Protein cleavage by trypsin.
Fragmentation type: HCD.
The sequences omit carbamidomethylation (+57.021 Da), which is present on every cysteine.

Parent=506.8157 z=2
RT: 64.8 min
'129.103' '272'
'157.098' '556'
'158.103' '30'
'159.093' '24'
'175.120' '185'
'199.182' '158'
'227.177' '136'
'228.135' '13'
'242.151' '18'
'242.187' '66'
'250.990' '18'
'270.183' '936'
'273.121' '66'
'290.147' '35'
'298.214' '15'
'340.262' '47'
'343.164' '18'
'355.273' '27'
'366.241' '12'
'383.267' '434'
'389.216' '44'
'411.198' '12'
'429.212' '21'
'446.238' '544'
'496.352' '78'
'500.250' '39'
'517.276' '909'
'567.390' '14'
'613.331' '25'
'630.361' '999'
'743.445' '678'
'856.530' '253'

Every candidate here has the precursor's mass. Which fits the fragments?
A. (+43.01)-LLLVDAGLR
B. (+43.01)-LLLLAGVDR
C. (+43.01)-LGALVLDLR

Answer: B
Matched b and y ions: 7 for A, 13 for B and 3 for C.

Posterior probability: 0.99
Assigned peaks: y6 (630.361); b2 (270.183); y5 (517.276); y7 (743.445); b1 (157.098); y4 (446.238); b3 (383.267); a1 (129.103); y8 (856.530); y1 (175.120); internal LL-CO (199.182); internal LL (227.177); b4 (496.352); y2-NH3 (273.121); a2 (242.187); internal LLL (340.262); y3 (389.216); y5-NH3 (500.250); y2 (290.147); b1+i (158.103); a3 (355.273); y6-NH3 (613.331); y4-NH3 (429.212); internal LAG (242.151); internal AGVD (343.164); internal LLA (298.214); b5 (567.390); internal AGV (228.135)